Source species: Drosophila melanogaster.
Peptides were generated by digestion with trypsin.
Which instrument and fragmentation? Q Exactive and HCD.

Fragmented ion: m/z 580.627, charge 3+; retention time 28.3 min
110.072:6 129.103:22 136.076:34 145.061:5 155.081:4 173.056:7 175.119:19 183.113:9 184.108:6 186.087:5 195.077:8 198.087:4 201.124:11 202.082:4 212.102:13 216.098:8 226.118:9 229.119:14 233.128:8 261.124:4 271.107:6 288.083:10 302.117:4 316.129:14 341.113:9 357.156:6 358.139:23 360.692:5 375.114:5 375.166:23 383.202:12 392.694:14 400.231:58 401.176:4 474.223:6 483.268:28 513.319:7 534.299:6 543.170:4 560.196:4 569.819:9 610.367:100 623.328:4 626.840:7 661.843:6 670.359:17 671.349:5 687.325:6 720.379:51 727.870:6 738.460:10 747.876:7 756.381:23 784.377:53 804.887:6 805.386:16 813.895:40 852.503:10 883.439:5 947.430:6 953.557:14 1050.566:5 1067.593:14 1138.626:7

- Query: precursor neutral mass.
  Result 1738.859 Da; calc: (m/z − 1.00728) × 3.

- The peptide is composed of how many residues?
  The peptide is 16 residues long.

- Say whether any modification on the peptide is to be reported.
  Yes, deamidation on N2.

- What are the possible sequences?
  LN(+0.98)GDSNANTNKPLPQR
Estimated confidence: secure, 99%

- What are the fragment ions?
  y1 +R at 175.119; y3 +PQ at 400.231; y4 +L at 513.319; y5 +P at 610.367; y6 +K at 738.460; y7 +N at 852.503; y8 +T at 953.557; y9 +N at 1067.593; y9++ at 534.299; y10 +A at 1138.626; y10++ at 569.819; y11++ +N at 626.840; y12++ +S at 670.359; y13++ +D at 727.870; y14++ +G at 756.381; y15++ +N(+0.98) at 813.895; b2 +LN(+0.98) at 229.119; y3-NH3 at 383.202; y9-NH3 at 1050.566; y12-NH3++ at 661.843; y14-NH3++ at 747.876; y15-H2O++ at 804.887; y15-NH3++ at 805.386; a2 at 201.124; internal-N(+0.98)G-CO at 145.061; internal-N(+0.98)G at 173.056; internal-NA at 186.087; internal-NT-H2O at 198.087; internal-SN at 202.082; internal-NT at 216.098; internal-PQ at 226.118; internal-N(+0.98)GD at 288.083; internal-N(+0.98)GDS at 375.114; internal-NANT at 401.176

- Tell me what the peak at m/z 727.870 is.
  Ion: y13++. m/z: 727.870. Corresponds to the last 13 residues (DSNANTNKPLPQR), charge 2+.